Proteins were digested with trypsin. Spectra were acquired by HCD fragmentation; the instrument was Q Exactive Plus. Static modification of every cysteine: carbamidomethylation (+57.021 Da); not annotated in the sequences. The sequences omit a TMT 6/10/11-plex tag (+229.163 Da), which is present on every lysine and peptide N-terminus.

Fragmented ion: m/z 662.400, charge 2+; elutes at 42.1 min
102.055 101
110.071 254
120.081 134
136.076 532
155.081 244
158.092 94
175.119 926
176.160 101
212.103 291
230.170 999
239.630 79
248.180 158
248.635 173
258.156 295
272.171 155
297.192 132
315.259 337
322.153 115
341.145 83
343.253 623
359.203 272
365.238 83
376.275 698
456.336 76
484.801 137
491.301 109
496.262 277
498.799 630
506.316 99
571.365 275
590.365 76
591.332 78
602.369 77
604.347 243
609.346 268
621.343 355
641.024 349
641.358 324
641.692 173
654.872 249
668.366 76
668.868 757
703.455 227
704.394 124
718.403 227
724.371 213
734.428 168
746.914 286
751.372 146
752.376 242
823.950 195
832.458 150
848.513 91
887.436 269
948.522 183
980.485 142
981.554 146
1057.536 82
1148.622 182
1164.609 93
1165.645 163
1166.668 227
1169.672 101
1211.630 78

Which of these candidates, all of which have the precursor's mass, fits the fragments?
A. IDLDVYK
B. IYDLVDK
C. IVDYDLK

IYDLVDK (B).

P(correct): 99%
Fragment assignments:
mz,ion
376.275,y1
491.301,y2
590.365,y3
703.455,y4
343.253,b1
506.316,b2
621.343,b3
734.428,b4
948.522,b6
315.259,a1
136.076,imm. Y
230.170,whole tag